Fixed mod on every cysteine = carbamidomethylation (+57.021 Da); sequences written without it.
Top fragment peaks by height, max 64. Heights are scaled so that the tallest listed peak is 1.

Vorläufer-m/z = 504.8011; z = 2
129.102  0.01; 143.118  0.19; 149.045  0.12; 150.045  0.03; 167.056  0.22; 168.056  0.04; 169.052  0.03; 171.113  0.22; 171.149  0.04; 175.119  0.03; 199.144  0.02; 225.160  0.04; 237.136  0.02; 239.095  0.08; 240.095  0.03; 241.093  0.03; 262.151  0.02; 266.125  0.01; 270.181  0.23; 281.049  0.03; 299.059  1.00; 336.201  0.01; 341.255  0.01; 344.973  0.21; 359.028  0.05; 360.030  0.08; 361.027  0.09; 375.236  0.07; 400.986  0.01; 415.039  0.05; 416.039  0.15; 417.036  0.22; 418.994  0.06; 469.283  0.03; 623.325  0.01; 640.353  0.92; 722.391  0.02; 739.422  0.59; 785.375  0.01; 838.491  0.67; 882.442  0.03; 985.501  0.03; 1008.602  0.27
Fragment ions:
175.12	y1 +R
262.15	y2 +S
375.24	y3 +L
640.35	y5 +HQ
739.42	y6 +V
838.49	y7 +V
469.28	y8++ +V
171.11	b2 +AV
270.18	b3 +V
623.33	y5-NH3
722.39	y6-NH3
143.12	a2
1008.60	parent
171.15	internal VV-CO
199.14	internal VV
237.14	internal VH
266.13	internal HQ
336.20	internal VVH
Suggested sequence: AVVVHQLSR, 99%
Molecular formula: C44H77N15O12
Monoisotopic mass: 1007.5876 Da
Mass error: +0.0 ppm
Explained intensity: 56%
Cleavages seen: 7 of 8
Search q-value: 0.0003
Observed mass: 1007.588 Da

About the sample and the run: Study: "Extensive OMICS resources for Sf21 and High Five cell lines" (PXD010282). The study covers Spodoptera frugiperda and Trichoplusia ni. Sample conditions: strain: High Five; material: cells; extract: tryptic peptides, high pH reversed-phase prefractionated; method: MaxQuant Andromeda peak list, HCD FTMS. Proteins were digested with trypsin. Peaks come from MaxQuant's processed lists, in which most multiply charged fragments are given as 1+.